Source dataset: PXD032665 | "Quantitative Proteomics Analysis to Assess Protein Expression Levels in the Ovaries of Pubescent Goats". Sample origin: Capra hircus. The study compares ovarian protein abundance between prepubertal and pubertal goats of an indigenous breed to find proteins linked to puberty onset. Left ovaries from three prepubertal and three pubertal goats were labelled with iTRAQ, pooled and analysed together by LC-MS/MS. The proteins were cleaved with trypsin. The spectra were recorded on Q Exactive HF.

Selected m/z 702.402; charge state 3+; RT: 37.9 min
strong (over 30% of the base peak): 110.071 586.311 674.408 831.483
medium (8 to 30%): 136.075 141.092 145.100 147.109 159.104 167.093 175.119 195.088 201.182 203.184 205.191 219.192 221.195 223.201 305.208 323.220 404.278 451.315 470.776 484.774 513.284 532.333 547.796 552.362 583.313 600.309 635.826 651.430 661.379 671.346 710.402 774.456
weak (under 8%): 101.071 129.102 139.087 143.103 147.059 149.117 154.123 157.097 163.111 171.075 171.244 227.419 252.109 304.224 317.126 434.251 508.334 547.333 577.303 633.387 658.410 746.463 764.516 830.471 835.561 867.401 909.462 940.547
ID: [+304.2054]-VQELGHGC[+71.0371]AALVTK[+304.2054]
Confidence in the match: good, 90%
Could also be: n/a
Theoretical neutral mass: 2104.1924 Da | Matched intensity: 47% | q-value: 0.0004 | Measured neutral mass: 2104.184 Da | Order not fixed by the main ion series: none
Peak assignments: 451.315 y1, 552.362 y2, 651.430 y3, 764.516 y4, 404.278 b1, 532.333 b2, 661.379 b3, 774.456 b4, 831.483 b5, 484.774 b6^2, 513.284 b7^2, 600.309 b8^2, 635.826 b9^2, 671.346 b10^2, 633.387 a3, 746.463 a4, 167.093 int. GH-CO, 195.088 int. GH, 252.109 int. GHG, 317.126 int. C[+71.0371]AA, 101.071 imm Q, 110.071 imm H